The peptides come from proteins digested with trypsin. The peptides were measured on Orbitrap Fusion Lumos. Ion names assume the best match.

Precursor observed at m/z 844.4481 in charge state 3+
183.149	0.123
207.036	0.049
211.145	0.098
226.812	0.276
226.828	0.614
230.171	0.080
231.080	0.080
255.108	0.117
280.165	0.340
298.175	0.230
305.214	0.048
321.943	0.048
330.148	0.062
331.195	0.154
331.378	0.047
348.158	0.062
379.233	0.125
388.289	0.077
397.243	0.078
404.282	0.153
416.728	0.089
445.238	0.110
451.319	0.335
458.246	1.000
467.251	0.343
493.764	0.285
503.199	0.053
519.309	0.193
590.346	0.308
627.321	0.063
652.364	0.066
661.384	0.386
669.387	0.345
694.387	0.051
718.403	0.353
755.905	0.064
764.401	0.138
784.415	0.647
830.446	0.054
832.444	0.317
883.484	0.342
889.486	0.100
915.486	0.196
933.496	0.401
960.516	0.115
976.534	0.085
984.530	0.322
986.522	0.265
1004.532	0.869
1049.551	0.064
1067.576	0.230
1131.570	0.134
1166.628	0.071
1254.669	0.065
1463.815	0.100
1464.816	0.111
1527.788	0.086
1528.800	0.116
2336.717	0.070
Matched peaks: y_1+ +K(+304.21) at 451.32, y_2+ +W(+31.99) at 669.39, y_3+ +D at 784.42, y_4+ +V at 883.48, y_5+ +T at 984.53, y_6+ +M(+15.99) at 1131.57, y_10++ at 764.40, b_1+ +(+304.21)-V at 404.28, b_2+ +D at 519.31, b_3+ +A at 590.35, b_4+ +A at 661.38, b_5+ +G at 718.40, b_6+ +N at 832.44, b_7+ +T at 933.50, b_8+ +A at 1004.53, y_2-NH3+ at 652.36, y_7-CH4SO+ at 1166.63, b_7-H2O+ at 915.49, b_8-H2O+ at 986.52, a_8+ at 976.53, int(PL-CO) at 183.15, int(PL) at 211.15, int(PLS-H2O) at 280.17, int(PLS) at 298.18, int(VM(+15.99)T-H2O) at 330.15, int(VM(+15.99)T) at 348.16, int(PLSV) at 397.24, whole tag at 305.21
Proposed sequence: (+304.21)-VDAAGNTAPLSVM(+15.99)TVDW(+31.99)K(+304.21)
How sure: 90%
Competing matches: none
Mods: a TMTpro tag on the N-terminus, oxidation on M13, dioxidation on W17 and a TMTpro tag on K18
Formula: C98[13C]14H181N23[15N]4O36S
Calculated monoisotopic mass: 2530.3234 Da
Precursor mass error: -0.4 ppm
Backbone bonds with an ion: 14 of 17
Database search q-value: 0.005
Protein match: Uncharacterized protein (Bd2436, Q6MKF8)
Protein positions: 547-564
Measured neutral mass: 2530.322 Da